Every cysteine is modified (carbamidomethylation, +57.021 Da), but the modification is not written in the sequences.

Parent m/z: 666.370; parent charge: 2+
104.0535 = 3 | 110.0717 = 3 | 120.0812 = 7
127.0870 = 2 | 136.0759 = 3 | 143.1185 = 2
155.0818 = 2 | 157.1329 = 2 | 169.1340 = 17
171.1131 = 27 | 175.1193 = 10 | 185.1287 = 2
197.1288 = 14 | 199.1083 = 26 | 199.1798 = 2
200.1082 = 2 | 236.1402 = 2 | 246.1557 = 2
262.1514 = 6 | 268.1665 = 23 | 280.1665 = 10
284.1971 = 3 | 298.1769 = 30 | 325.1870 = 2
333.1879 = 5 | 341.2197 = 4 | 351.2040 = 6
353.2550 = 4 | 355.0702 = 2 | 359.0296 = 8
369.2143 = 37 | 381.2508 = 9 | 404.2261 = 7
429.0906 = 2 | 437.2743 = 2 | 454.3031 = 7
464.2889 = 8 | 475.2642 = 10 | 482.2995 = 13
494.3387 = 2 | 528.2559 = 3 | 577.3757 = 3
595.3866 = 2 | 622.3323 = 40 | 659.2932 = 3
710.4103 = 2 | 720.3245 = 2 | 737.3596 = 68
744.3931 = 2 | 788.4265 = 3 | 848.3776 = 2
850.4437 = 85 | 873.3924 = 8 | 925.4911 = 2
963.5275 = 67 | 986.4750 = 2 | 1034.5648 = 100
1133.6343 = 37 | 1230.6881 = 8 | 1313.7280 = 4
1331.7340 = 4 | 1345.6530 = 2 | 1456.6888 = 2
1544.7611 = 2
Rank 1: TPVALLDFAASAR
ID confidence: almost certain, 99%
Modifications: none | Formula: C60H98N16O18 | Calculated monoisotopic mass: 1330.7245 Da | Share of listed intensity explained: 90% | Measured neutral mass: 1330.725 Da | Order not fixed by the main ion series: none
Interpreted peaks:
- 175.1193: y1
- 246.1557: y2
- 333.1879: y3
- 404.2261: y4
- 475.2642: y5
- 622.3323: y6
- 737.3596: y7
- 850.4437: y8
- 963.5275: y9
- 1034.5648: y10
- 1133.6343: y11
- 1230.6881: y12
- 199.1083: b2
- 298.1769: b3
- 369.2143: b4
- 482.2995: b5
- 595.3866: b6
- 710.4103: b7
- 280.1665: b3-H2O
- 351.2040: b4-H2O
- 464.2889: b5-H2O
- 577.3757: b6-H2O
- 171.1131: a2
- 341.2197: a4
- 454.3031: a5
- 1331.7340: prec
- 157.1329: internal-AL-CO
- 169.1340: internal-PV-CO
- 185.1287: internal-AL
- 197.1288: internal-PV
- 268.1665: internal-PVA
- 284.1971: internal-VAL
- 381.2508: internal-PVAL
- 494.3387: internal-PVALL
- 120.0812: F immonium

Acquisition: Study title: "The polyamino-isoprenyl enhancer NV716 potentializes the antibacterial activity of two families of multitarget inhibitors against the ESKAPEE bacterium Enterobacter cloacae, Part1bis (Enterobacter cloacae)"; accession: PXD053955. Sample: Enterobacter cloacae. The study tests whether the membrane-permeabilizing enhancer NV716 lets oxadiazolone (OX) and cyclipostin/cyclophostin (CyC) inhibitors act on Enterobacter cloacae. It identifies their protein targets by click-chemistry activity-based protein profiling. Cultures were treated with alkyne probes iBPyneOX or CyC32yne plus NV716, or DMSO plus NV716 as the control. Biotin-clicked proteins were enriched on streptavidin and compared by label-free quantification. Sample details: strain: ATCC 23355; material: cell lysate; extract: streptavidin enrichment of click-labelled proteins. Protein cleavage by trypsin. MS instrument: Q Exactive Plus. Peaks come from MaxQuant's processed lists, in which most multiply charged fragments are given as 1+.